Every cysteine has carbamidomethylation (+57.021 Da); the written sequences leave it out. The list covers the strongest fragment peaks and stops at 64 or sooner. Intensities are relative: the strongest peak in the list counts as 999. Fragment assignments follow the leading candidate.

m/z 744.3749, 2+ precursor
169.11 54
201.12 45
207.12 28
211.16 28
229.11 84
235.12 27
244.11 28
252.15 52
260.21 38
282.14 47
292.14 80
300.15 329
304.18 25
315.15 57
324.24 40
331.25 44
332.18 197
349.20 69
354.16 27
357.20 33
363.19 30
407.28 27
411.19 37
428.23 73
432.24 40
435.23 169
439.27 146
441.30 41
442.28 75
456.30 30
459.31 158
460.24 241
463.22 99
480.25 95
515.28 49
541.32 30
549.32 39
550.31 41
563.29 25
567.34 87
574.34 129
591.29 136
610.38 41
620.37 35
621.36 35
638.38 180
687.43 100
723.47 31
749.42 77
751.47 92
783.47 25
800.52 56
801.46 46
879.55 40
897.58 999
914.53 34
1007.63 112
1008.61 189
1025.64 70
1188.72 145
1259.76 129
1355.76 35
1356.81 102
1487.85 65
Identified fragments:
  432.24 y3 +EQR
  515.28 y9(2+)
  1259.76 y11 +ET
  229.11 b2 +[+27.9949]-SL
  459.31 b4 +ET
  687.43 b6 +DL
  800.52 b7 +L
  1355.76 y12-NH3
  211.16 b2-H2O
  441.30 b4-H2O
  442.28 b4-NH3
  201.12 a2
  574.34 b5 or y5
  897.58 y8-NH3 or b8-NH3
Top candidate: [+27.9949]-SLETDLLNAAEQR [strong, 85%]
Precursor mass error: +6.0 ppm | Matched intensity: 34% | Bond coverage: 5 of 12 | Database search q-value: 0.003 | Neutral mass: 1486.735 Da

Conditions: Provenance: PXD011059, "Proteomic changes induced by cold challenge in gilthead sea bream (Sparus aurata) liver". The sample originates from Sparus aurata. Liver lysed in urea/thiourea/CHAPS buffer with TissueLyser; filter-aided sample preparation (reduction, alkylation, trypsin); nanoLC (NanoAcquity) coupled to Q-TOF Ultima MS/MS; Sequest-HT in Proteome Discoverer; label-free quantification. Conditions of this sample: material: liver (pool of three fish); time: t2 (end of 4-week cold maintenance at 11 °C); medium: experimental feed formulation; setting: recirculating aquaculture system tanks; extract: urea/thiourea/CHAPS protein extract, filter-aided tryptic digest. enzyme=trypsin. MS instrument: Q-Tof Ultima. Fragments were measured at unit resolution, so match them within 0.5 m/z.